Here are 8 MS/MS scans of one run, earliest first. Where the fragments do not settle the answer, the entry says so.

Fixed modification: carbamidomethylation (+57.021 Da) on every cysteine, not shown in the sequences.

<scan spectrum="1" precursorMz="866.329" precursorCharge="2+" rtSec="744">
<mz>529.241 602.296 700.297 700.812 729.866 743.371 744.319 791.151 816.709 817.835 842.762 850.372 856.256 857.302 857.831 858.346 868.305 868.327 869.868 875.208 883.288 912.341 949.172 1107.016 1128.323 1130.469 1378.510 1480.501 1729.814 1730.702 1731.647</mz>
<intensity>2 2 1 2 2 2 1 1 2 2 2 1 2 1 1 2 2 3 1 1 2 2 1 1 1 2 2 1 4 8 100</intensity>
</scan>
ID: SHETGQY[Phospho]SCPTCPK - 45%; SHETGQYS[Phospho]CPTCPK - 5%
The site of the modification is ambiguous.
Explained peaks for the leading candidate: y5 602.296 | y6-H2O 744.319 | p-NH3^2+ 857.831 | b7 883.288 | y11 1378.510 | p 1731.647

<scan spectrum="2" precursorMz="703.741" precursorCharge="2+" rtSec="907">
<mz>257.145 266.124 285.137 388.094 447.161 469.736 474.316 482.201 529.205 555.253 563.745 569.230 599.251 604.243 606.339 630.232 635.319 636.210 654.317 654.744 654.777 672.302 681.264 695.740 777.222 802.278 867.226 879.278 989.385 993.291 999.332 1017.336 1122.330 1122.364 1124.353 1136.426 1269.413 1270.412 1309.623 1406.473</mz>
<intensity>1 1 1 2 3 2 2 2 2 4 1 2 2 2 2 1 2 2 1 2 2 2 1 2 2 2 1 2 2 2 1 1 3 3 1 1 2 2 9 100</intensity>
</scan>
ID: HFEDTSY[Phospho]GY[Phospho]K - 85%; HFEDTS[Phospho]YGY[Phospho]K - 5%
The site of the modification is ambiguous.
Share of listed intensity explained: 68%
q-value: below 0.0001
Explained peaks for the leading candidate: b2 285.137 | y3 447.161 | b4 529.205 | p-H3PO4^2+ 654.744 | y5 777.222 | y7 993.291 | b8-H2O 999.332 | b8 1017.336 | y8 1122.330 | y9 1269.413 | y9 13C 1270.412 | p 1406.473

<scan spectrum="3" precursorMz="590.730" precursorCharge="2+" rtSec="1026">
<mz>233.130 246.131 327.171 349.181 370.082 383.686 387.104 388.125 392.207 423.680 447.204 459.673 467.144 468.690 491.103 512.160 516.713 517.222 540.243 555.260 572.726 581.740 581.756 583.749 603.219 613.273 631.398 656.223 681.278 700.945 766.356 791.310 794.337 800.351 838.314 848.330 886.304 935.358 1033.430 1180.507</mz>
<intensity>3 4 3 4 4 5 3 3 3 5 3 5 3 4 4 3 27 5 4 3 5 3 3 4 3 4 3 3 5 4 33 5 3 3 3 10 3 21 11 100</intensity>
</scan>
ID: Y[Phospho]GNPNYGGMK - 90%
Share of listed intensity explained: 15%
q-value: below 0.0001
Explained peaks: y7^2+ 383.686 | a3 387.104 | b4 512.160 | y5 555.260 | y7 766.356

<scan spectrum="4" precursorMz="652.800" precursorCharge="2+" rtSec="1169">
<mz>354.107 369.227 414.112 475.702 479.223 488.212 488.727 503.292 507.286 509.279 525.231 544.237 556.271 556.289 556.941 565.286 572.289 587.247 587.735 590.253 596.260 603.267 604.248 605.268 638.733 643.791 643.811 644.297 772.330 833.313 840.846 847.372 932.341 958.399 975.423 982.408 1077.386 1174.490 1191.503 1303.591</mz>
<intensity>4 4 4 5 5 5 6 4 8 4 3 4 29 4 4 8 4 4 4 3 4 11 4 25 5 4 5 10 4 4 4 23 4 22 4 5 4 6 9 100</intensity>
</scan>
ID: ISEQTY[Phospho]QLSR - 90%
Share of listed intensity explained: 28%
Explained peaks: y7^2+ 488.212 | y4 503.292 | y8-NH3^2+ 544.237 | y9-H2O^2+ 587.247 | y9-NH3^2+ 587.735 | y9^2+ 596.260 | p-H2O^2+ 643.791 | p-NH3^2+ 644.297 | y6 847.372 | y7-NH3 958.399 | y7 975.423 | y9-NH3 1174.490 | y9 1191.503

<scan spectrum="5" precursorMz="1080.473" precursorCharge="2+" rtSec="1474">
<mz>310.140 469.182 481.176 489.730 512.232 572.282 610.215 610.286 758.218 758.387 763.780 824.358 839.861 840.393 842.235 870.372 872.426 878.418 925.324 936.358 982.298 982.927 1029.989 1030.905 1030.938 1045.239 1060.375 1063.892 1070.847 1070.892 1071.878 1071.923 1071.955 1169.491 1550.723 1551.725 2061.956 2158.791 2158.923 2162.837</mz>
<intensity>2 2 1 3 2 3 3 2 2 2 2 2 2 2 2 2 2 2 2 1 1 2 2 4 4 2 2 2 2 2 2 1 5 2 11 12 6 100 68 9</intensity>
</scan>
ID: AS[Phospho]LEEPPDGPSAGQATGPGEGR - 60%
Explained peaks: b4 481.176 | b5-H3PO4 512.232 | y6 572.282 | b5 610.215 | y18^2+ 840.393 | y9 872.426 | p-NH3^2+ 1071.955 | y17 1550.723 | y17 13C 1551.725

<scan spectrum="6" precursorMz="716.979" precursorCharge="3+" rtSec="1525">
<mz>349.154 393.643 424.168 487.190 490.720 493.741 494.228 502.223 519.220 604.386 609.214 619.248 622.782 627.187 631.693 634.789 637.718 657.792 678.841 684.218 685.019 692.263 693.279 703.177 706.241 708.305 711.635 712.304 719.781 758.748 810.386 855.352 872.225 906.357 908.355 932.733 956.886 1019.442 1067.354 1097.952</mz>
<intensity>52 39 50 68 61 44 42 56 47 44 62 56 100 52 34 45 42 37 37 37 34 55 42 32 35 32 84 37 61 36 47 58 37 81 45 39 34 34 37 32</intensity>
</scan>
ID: IIHGSESM[Oxidation]DSGISLDNSY[Phospho]K - 60%
Explained peaks: y5 706.241 | y7 906.357 | y8 1019.442

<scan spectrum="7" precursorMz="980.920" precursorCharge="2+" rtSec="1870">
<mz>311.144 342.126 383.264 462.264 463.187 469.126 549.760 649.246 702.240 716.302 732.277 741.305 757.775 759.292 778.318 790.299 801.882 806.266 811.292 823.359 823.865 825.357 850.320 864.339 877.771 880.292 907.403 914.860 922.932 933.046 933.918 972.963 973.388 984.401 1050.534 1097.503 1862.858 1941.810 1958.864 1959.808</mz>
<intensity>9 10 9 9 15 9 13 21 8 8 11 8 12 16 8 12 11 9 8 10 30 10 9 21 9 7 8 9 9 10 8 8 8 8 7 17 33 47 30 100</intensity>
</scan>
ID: ADEFADQSPGNLSS[Phospho]SSLR - 40%; ADEFADQSPGNLS[Phospho]SSSLR - 35%; ADEFADQSPGNLSSS[Phospho]SLR - 5%; ADEFADQSPGNLSSSS[Phospho]LR - 5%
The site of the modification is ambiguous.
Explained peaks for the leading candidate: y4 462.264 | b4 463.187 | b6 649.246 | y6 716.302 | y14-NH3^2+ 741.305 | b7-H2O 759.292 | y15^2+ 823.359 | b8 864.339 | y10 1097.503

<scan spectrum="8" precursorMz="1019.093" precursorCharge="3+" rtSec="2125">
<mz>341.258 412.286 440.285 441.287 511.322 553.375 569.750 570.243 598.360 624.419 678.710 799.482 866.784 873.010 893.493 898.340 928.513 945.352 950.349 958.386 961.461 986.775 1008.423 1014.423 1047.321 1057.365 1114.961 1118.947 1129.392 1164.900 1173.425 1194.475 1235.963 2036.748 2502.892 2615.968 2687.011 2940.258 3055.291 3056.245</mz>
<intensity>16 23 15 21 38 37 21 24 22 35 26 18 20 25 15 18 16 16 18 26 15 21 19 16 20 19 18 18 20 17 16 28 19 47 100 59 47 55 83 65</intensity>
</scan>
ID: LAALALASSENSSST[Phospho]PEECEEMS[Phospho]EKPK - 15%; LAALALASSENSSS[Phospho]TPEECEEMS[Phospho]EKPK - 5%; LAALALASSENSS[Phospho]STPEECEEMS[Phospho]EKPK - 5%; LAALALASSENS[Phospho]SSTPEECEEMS[Phospho]EKPK - 5%
The site of the modification is ambiguous.
Explained peaks for the leading candidate: b5 440.285 | b6 553.375 | b7 624.419 | y18^2+ 1129.392 | y21 2502.892 | y22 2615.968 | y23 2687.011

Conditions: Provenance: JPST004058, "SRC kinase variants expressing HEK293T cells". Organism(s): Homo sapiens. The peptides come from proteins digested with trypsin.